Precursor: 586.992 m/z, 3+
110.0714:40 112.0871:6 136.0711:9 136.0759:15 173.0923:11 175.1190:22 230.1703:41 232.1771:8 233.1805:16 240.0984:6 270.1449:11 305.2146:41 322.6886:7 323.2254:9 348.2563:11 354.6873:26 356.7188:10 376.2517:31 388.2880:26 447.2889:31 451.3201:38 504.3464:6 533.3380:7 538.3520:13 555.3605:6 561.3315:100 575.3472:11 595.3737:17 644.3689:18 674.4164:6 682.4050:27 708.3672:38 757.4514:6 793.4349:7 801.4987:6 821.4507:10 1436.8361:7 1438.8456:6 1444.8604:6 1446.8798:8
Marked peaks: 561.3315: b3+; 305.2146: tag ion; 708.3672: b4+; 451.3201: y1+; 447.2889: b2+; 376.2517: b1+; 682.4050: y4+; 644.3689: b4-CH4SO+; 595.3737: y3+; 538.3520: y2+; 348.2563: a1+; 821.4507: b5+; 793.4349: y5-NH3+; 533.3380: a3+; 757.4514: b5-CH4SO+
Proposed sequence: (+304.21)-AANM(+15.99)LQQSGSK(+304.21)
Probability: 99%
Calculated mass: 1757.9591 Da; Intensity explained: 55%; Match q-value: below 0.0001

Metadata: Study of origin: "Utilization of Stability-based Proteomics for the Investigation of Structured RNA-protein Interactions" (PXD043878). Species: Homo sapiens. Conditions of this sample: strain: LNCaP; material: nuclear lysate. The protease here was trypsin. The instrument was Orbitrap Exploris 480, and the fragmentation method was HCD.